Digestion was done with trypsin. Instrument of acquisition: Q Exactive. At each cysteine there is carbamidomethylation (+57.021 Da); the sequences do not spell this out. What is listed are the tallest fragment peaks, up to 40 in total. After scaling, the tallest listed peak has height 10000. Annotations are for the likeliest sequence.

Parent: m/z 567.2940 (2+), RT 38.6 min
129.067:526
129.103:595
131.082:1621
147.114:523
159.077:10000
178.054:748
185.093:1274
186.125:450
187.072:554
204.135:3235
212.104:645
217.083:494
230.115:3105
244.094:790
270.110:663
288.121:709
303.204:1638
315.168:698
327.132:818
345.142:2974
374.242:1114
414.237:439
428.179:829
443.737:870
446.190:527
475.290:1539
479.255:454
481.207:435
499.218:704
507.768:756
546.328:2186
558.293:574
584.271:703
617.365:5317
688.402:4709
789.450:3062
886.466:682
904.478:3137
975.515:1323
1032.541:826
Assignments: 147.114 = y1 +K; 204.135 = y2 +G; 303.204 = y3 +V; 374.242 = y4 +A; 475.290 = y5 +T; 546.328 = y6 +A; 617.365 = y7 +A; 688.402 = y8 +A; 789.450 = y9 +T; 904.478 = y10 +D; 975.515 = y11 +A; 1032.541 = y12 +G; 159.077 = b2 +TG; 230.115 = b3 +A; 345.142 = b4 +D; 446.190 = b5 +T; 129.103 = y1-18; 186.125 = y2-18; 886.466 = y10-18; 443.737 = y10-18^2+; 479.255 = y11-18^2+; 507.768 = y12-18^2+; 212.104 = b3-18; 327.132 = b4-18; 428.179 = b5-18; 499.218 = b6-18; 131.082 = a2; 558.293 = p-18^2+; 129.067 = internal-GA; 187.072 = internal-AD; 217.083 = internal-DT; 244.094 = internal-GAD; 270.110 = internal-ADT-18; 288.121 = internal-ADT; 315.168 = internal-TAAA
Best match: TGADTAAATAVGK, almost certain
Molecular formula: C46H80N14O19
Mass error: +0.9 ppm
Explained intensity: 94%
Precursor neutral mass: 1132.573 Da
Order not fixed by the main ion series: none